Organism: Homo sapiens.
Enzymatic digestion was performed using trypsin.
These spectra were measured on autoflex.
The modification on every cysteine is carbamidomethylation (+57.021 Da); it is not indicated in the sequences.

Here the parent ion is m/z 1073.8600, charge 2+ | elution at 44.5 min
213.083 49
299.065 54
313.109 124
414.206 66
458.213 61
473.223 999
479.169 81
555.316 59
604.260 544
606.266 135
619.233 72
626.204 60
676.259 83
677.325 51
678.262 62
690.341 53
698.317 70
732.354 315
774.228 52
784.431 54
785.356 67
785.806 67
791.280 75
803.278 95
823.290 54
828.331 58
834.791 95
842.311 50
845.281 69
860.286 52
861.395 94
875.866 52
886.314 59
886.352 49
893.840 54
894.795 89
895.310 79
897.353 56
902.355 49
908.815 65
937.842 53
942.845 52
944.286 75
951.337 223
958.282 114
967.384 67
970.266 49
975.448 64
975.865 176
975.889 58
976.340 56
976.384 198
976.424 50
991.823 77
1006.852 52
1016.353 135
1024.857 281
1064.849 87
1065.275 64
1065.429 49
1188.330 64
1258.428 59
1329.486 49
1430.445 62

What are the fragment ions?
mz,ion
473.223,y4
604.260,y5
732.354,y6
861.395,y7
976.424,y8
479.169,b4
774.228,b6
676.259,b6-H3PO4
791.280,b7-H3PO4
958.282,b8-H3PO4
1188.330,b10-H3PO4
894.795,b15-H3PO4++
951.337,b16-H3PO4++
1024.857,prec-H3PO4++
1064.849,prec-H2O++
213.083,int. PD

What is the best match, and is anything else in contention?
FSEDS(+79.97)QDS(+79.97)DDEKMPDLE [0.90] / FS(+79.97)EDSQDS(+79.97)DDEKMPDLE [0.10]
The fragments leave the site open.

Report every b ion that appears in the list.
b4 and b6.